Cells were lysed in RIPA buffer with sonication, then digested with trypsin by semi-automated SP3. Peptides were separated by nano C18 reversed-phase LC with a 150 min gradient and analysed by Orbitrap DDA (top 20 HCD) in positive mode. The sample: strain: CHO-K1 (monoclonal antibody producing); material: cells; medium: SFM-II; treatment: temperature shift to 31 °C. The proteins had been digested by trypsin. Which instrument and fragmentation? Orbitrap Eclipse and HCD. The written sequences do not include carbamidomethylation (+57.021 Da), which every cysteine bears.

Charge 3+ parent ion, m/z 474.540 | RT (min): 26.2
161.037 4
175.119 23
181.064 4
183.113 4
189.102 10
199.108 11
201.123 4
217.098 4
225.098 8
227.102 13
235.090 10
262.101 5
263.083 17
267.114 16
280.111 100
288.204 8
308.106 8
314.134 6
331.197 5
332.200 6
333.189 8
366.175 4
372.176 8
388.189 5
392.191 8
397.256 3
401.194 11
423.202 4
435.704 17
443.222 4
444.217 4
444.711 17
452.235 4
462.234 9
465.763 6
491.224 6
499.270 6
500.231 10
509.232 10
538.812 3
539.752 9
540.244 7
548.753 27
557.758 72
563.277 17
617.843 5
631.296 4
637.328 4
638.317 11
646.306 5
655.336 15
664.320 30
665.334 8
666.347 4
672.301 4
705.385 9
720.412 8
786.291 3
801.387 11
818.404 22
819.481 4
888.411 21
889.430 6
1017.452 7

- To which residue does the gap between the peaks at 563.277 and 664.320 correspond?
  Here the gap is 101.043, a match for threonine (T) with its residue mass of 101.048.

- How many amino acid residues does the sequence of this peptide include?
  12 amino acid residues.

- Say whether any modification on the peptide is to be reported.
  No, none.

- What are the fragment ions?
  175.119 (y(1) +R), 333.189 (y(3) +AS), 462.234 (y(4) +E), 563.277 (y(5) +T), 664.320 (y(6) +T), 801.387 (y(7) +H), 401.194 (y(7)++), 888.411 (y(8) +S), 444.711 (y(8)++), 1017.452 (y(9) +E), 509.232 (y(9)++), 557.758 (y(10)++ +P), 372.176 (y(10)+++), 631.296 (y(11)++ +F), 308.106 (b(2) +CF), 444.217 (y(4)-H2O), 646.306 (y(6)-H2O), 392.191 (y(7)-H2O++), 435.704 (y(8)-H2O++), 500.231 (y(9)-H2O++), 548.753 (y(10)-H2O++), 280.111 (a(2)), 199.108 (int PE-CO), 225.098 (int SH), 227.102 (int PE), 314.134 (int PES)

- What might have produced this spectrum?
  CFPESHTTEASR
Confidence in the match: near certain, 99%